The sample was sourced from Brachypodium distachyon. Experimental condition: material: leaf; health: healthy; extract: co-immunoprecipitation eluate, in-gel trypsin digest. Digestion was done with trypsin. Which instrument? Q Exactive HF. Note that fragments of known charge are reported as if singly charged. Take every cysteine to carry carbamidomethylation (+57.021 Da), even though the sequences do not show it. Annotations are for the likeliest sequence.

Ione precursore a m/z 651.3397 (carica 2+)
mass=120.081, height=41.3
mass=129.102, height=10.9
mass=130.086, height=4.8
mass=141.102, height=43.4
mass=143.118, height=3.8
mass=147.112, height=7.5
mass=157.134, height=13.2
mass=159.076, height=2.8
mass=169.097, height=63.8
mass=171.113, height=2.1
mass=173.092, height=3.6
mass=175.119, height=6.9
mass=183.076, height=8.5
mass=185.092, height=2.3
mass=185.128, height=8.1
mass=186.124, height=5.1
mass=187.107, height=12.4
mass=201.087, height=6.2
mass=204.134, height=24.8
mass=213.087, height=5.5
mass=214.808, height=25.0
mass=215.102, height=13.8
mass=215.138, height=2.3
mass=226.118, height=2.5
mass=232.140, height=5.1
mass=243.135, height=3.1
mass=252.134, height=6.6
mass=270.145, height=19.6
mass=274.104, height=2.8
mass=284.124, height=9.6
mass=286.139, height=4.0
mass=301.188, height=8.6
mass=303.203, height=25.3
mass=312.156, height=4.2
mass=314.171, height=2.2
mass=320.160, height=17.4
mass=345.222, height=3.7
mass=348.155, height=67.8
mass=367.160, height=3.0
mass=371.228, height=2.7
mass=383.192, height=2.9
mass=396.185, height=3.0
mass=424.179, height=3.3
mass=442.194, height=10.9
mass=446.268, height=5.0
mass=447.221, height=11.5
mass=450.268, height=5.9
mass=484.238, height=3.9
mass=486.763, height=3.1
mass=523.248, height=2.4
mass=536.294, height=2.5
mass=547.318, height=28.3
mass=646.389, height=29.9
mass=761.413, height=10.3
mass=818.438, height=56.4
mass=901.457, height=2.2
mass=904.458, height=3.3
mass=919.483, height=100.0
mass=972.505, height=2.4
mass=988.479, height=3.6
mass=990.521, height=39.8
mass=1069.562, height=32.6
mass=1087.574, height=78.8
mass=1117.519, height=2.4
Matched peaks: 175.119 = y1 +R | 232.140 = y2 +G | 345.222 = y3 +L | 446.268 = y4 +T | 547.318 = y5 +T | 646.389 = y6 +V | 761.413 = y7 +D | 818.438 = y8 +G | 919.483 = y9 +T | 990.521 = y10 +A | 1087.574 = y11 +P | 215.102 = b2 +VD | 312.156 = b3 +P | 383.192 = b4 +A | 484.238 = b5 +T | 972.505 = y10-H2O | 486.763 = y10-H2O^2 | 1069.562 = y11-H2O | 523.248 = b6-H2O | 187.107 = a2 | 141.102 = internal PA-CO | 143.118 = internal LG-CO | 159.076 = internal TG | 169.097 = internal PA | 171.113 = internal LG | 173.092 = internal AT | 185.092 = internal DP-CO | 213.087 = internal DP | 215.138 = internal TL | 252.134 = internal PAT-H2O | 270.145 = internal PAT | 274.104 = internal TGD | 284.124 = internal DPA | 442.194 = internal PATGD
Rank 1: VDPATGDVTTLGR
Confidence: very strong
Mods: none
Chemical formula: C54H92N16O21
Precursor error: +2.0 ppm
Matched intensity: 65%
Bond coverage: 11 of 12
Protein match: Uncharacterized protein (LOC100845393, I1ICZ4)
Residues: 313-325
Precursor neutral mass: 1300.665 Da
Stretches of unproven order: V1-D2